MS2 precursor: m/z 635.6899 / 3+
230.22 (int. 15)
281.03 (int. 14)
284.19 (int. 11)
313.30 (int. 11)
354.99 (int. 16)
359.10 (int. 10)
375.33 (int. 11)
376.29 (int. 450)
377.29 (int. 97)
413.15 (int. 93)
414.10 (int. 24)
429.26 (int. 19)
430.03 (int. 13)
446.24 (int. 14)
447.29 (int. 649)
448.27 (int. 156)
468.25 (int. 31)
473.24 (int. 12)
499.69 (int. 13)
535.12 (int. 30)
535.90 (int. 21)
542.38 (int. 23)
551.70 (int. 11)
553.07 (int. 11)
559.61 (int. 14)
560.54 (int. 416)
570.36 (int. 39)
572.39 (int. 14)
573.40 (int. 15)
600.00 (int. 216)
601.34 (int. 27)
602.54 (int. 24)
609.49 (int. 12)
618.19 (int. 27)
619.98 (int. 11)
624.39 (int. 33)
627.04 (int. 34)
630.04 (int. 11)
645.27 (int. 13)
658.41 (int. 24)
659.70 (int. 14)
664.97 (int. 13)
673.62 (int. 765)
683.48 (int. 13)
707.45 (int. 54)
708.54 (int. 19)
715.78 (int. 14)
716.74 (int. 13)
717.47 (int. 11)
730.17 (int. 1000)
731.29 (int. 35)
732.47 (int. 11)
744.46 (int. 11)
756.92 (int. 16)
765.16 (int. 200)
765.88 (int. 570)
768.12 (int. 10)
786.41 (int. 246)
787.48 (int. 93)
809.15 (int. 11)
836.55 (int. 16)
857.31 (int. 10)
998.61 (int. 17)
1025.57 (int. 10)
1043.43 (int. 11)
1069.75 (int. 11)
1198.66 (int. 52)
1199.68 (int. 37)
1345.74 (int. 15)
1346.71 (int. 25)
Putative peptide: [+229.1629]-DWAALPDAEFIAK[+229.1629], probability 99%
Modified residues: a TMT 6/10/11-plex tag on the N-terminus and a TMT 6/10/11-plex tag on K13
Precursor error: +1.5 ppm
Intensity explained: 81%
Source protein: DUF4203 domain-containing protein (PAPYR_5199, A0ABQ8UKG6)
Marked peaks: 376.29 [y1], 377.29 [y1 isotope], 447.29 [y2], 448.27 [y2 isotope], 542.38 [y3-H2O], 560.54 [y8++ or y3], 600.00 [b9++], 673.62 [b10++], 707.45 [y4], 708.54 [y4 isotope], 730.17 [b11++], 765.88 [b12++], 786.41 [b5], 787.48 [b5 isotope], 1198.66 [b9], 1199.68 [b9 isotope]

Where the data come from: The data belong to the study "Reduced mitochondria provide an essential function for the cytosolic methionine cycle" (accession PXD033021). The sample analysed here came from Paratrimastix pyriformis. Conditions of this sample: material: cells; tmt channels: differential centrifugation subcellular fractions (LOPIT). Enzymatic digestion was performed using trypsin. The mass spectrometer used was Orbitrap Fusion, with CID as the fragmentation method. Low-resolution MS/MS; allow 0.5 m/z on fragment masses.